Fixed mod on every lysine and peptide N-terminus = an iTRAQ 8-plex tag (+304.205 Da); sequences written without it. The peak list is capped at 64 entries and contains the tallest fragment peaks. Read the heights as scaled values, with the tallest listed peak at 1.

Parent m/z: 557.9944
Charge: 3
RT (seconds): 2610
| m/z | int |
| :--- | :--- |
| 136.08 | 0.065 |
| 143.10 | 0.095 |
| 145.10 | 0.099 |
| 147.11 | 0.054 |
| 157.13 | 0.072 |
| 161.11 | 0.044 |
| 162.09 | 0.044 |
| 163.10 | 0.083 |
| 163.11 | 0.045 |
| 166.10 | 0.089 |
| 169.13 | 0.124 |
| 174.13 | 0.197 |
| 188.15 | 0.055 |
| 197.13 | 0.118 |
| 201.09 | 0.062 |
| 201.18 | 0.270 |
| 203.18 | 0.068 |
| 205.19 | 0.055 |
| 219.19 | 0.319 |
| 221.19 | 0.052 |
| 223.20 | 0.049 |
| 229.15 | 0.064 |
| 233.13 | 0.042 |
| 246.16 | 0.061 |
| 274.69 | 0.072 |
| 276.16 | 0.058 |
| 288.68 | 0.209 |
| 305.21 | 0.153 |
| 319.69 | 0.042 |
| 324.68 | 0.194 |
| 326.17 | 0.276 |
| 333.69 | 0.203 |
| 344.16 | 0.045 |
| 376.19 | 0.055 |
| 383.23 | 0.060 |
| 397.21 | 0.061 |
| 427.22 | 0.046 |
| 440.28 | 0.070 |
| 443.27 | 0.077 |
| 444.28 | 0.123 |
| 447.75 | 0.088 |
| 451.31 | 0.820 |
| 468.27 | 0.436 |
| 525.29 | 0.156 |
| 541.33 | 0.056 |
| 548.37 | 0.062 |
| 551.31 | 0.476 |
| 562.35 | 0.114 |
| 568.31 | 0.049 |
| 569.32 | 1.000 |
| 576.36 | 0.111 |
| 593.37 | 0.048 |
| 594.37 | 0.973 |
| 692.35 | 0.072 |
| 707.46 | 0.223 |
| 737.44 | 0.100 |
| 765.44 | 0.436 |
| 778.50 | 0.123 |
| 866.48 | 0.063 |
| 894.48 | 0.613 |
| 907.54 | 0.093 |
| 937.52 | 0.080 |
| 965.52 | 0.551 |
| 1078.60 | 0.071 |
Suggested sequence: YTPVEAIE[+14.0157]K
Match confidence: fairly confident, 90%
PTMs: methylation on E8
Share of listed intensity explained: 68%
Bond coverage: 7 of 8
Protein's organism: Bos taurus
Annotation: 569.32: b2, 594.37: y2, 451.31: y1, 894.48: b5, 965.52: b6, 551.31: b2-H2O, 468.27: b1, 765.44: b4, 326.17: int(PVE), 707.46: y3, 288.68: y2-H2O++, 305.21: whole tag, 169.13: int(PV-CO), 778.50: y4, 197.13: int(PV), 576.36: y2-H2O, 737.44: a4, 907.54: y5, 937.52: a6, 1078.60: b7, 440.28: a1, 136.08: imm. Y, 866.48: a5, 201.09: int(EA), 397.21: int(PVEA), 541.33: a2

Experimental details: Sample: Bos taurus. The study examines how infection with the liver fluke Fasciola gigantica changes the serum proteome of water buffaloes, in search of diagnostic biomarkers. Infected and mock-infected buffaloes were sampled at 3, 42 and 70 days post-infection, and pooled serum samples were compared by iTRAQ 8-plex labelling. Selected proteins were then validated by PRM. Recorded for this sample: material: serum; extract: abundant protein depletion (ProteoMiner), tryptic peptides. Digestion: trypsin. The peptide ions were fragmented by HCD; the mass spectrometer was LTQ Orbitrap.